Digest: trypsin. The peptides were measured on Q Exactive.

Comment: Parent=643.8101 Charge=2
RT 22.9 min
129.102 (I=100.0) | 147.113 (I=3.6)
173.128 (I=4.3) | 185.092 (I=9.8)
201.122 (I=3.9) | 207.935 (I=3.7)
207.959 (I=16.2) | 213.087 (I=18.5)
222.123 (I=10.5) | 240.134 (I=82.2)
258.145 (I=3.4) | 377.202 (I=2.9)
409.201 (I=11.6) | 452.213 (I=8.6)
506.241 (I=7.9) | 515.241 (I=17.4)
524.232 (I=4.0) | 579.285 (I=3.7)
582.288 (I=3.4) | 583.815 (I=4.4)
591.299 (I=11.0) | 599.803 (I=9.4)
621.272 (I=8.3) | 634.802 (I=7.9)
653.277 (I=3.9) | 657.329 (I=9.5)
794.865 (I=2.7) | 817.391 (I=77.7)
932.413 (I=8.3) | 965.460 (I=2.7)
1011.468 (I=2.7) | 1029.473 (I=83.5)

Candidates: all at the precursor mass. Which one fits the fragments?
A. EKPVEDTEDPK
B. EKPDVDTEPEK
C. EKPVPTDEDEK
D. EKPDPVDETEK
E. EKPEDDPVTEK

Best fit: D

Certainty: 99%
What each peak is: y1-H2O at 129.10, y9 at 1029.47, b2-H2O at 240.13, y7 at 817.39, internal PD at 213.09, y9 2+ at 515.24, y7 2+ at 409.20, internal PD-CO at 185.09, b4-H2O at 452.21, y5 at 621.27, y8 at 932.41, y4 at 506.24, parent-H2O 2+ at 634.80, internal PDPVD at 524.23, internal PDPVDE at 653.28, y10 2+ at 579.29, y1 at 147.11, b2 at 258.15, y3 at 377.20, b9 at 1011.47